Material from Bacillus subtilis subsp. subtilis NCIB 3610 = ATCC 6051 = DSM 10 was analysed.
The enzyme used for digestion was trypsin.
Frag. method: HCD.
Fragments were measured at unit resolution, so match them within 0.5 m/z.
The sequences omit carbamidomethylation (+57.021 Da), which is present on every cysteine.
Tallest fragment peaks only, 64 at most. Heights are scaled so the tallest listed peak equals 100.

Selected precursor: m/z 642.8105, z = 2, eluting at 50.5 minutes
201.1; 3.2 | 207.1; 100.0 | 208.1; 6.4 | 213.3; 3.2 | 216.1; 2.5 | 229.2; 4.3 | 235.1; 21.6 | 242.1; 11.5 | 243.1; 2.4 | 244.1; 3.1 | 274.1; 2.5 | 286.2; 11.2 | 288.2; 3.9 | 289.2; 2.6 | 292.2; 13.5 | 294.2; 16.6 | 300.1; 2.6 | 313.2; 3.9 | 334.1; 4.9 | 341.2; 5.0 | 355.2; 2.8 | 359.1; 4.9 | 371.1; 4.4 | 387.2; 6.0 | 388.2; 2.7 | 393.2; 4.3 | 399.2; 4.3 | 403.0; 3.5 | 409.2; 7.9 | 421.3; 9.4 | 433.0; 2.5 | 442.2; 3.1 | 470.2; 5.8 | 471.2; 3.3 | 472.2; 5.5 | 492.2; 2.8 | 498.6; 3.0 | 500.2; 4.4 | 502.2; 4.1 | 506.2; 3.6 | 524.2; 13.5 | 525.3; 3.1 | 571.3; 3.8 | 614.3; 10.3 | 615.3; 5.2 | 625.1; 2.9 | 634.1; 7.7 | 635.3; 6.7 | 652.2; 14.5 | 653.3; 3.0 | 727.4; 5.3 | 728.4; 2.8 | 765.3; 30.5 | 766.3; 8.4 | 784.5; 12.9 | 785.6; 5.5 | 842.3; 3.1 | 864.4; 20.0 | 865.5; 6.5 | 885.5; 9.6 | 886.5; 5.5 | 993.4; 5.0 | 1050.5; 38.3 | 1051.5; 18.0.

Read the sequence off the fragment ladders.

At charge 2+, a precursor m/z of 642.8105 gives a neutral mass of 1283.606 Da.

y-ion ladder, read starting at the C-terminus, from H2O plus a proton (19.018):
y2 294.2: +275.2 = possibly C(+57.02) + D, or F + K/Q, or K/Q + M(+15.99) (order not shown)
y3 409.2: +115.0 = D
y4 524.2: +115.0 = D
y5 652.2: +128.0 = K/Q
y6 765.3: +113.1 = L/I
y7 864.4: +99.1 = V
y8 993.4: +129.0 = E
y9 1050.5: +57.1 = G
From the last y ion to the whole peptide (MH+): 234.1 = possibly A + Y, or F + S, or H + P, or M(+15.99) + S (order not shown)

b series, read from the N-terminus, beginning at a proton (1.007):
b2 235.1: +234.1 = possibly A + Y, or F + S, or H + P, or M(+15.99) + S (order not shown)
b3 292.2: +57.1 = G
b4 421.3: +129.1 = E

The steps fix [234.1]GEVL(K/Q)DD[275.2], where a mass stands for residues that they leave open. L stands for leucine or isoleucine, which have the same mass.

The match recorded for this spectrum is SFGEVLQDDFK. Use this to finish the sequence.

234.1: SF, 234.100 by calculation
275.2: FK, 275.163 by calculation
The peptide's calculated mass is 1283.603 Da.

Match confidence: 0.99
Annotation: 207.1 is a2; 235.1 is b2; 274.1 is b3-H2O; 292.2 is b3; 294.2 is y2; 393.2 is a4; 409.2 is y3; 421.3 is b4; 492.2 is a5; 502.2 is b5-H2O; 506.2 is y4-H2O; 524.2 is y4; 525.3 is y4 13C; 652.2 is y5; 653.3 is y5 13C; 765.3 is y6; 766.3 is y6 13C; 864.4 is y7; 865.5 is y7 13C; 993.4 is y8; 1050.5 is y9; 1051.5 is y9 13C